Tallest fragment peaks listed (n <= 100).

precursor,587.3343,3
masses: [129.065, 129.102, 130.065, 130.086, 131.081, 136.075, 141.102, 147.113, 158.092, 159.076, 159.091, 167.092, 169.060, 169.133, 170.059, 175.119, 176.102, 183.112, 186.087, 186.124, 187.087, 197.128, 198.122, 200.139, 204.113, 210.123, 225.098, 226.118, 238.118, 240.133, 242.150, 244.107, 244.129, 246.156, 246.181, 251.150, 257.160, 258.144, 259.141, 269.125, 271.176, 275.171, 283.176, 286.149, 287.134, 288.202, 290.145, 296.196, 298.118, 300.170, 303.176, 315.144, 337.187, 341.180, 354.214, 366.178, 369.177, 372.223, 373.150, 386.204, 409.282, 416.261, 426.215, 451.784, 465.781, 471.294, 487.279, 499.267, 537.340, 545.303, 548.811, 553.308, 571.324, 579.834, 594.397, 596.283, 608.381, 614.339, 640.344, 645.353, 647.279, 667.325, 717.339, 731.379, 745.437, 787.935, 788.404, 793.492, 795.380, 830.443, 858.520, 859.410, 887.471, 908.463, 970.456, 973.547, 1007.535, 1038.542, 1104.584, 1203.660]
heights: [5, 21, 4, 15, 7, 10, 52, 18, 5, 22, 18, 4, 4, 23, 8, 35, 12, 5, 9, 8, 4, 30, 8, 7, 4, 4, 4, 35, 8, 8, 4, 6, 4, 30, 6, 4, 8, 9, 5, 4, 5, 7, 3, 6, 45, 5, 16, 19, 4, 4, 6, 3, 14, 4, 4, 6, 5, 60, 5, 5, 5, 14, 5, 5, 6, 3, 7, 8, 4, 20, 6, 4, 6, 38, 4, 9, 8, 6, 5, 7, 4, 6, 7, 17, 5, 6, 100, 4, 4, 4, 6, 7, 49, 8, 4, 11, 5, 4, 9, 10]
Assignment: K(+57.02)PVVLQAHLDMVPQK
Posterior probability: 45%
Alternative assignments: (+57.02)-KPVVLQAHLDMVPQK, probability 40%
From protein: Cytosol non-specific dipeptidase (pepD, P15288); Observed mass: 1758.981 Da
Peak assignments (top candidate): 372.22 y3; 579.83 b10(2+); 129.10 y1-18; 147.11 y1; 130.09 y1-17; 258.14 y2-17; 257.16 y2-18; 275.17 y2; 645.35 b11(2+); 465.78 b8(2+); 787.94 y14(2+); 571.32 b10-17(2+); 183.11 b3-17(2+); 640.34 y11(2+); 830.44 y7; 793.49 b7; 1038.54 y9; 594.40 b5; 354.21 y3-18; 283.18 b2; 471.29 y4

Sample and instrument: Organism(s): Escherichia coli. Digested with trypsin. Fragmentation by HCD; spectra measured on Q Exactive.